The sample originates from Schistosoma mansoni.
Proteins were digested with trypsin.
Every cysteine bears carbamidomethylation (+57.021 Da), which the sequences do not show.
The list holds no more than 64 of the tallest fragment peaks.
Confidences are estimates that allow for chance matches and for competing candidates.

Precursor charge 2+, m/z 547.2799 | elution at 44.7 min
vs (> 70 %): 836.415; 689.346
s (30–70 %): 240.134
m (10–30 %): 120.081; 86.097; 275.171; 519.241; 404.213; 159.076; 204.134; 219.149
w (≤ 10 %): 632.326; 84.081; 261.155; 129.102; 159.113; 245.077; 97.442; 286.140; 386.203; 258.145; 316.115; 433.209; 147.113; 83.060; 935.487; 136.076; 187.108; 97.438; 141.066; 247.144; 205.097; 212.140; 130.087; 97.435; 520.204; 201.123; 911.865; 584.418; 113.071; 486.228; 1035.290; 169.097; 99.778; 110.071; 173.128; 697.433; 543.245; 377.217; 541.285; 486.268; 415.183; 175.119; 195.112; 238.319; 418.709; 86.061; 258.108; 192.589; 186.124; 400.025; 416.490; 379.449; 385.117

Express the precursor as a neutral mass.
The m/z less the proton mass (1.00728), all multiplied by 2, is 1092.545 Da.

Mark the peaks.
84.081 immonium K-NH3, 86.097 immonium L/I, 120.081 immonium F, 129.102 y(1)-H2O, 130.087 y(1)-NH3, 141.066 b(2)-H2O, 147.113 y(1), 159.076 b(2), 186.124 y(2)-H2O, 187.108 y(2)-NH3, 204.134 y(2), 205.097 internal FG, 219.149 internal VF-CO, 240.134 b(3)-H2O, 245.077 internal DE, 247.144 internal VF, 258.108 internal EAG, 258.145 b(3), 275.171 y(3), 286.140 internal GLD, 316.115 internal DEA, 386.203 y(4)-H2O, 404.213 y(4), 415.183 internal GLDE, 418.709 y(8)++, 433.209 internal FGLD, 519.241 y(5), 632.326 y(6), 689.346 y(7), 836.415 y(8), 935.487 y(9)

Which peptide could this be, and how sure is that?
{"ASVFGLDEAGK": "almost certain, 99%"}

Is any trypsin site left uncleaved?
None.

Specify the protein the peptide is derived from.
Major vault protein (A0A5K4F4G0), residues 610 to 620; number of other genes with the same peptide: 1.

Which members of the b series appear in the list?
b2 and b3.

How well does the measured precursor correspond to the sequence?
The calculated m/z equals 547.2798; accordingly, the error equals +0.1 ppm.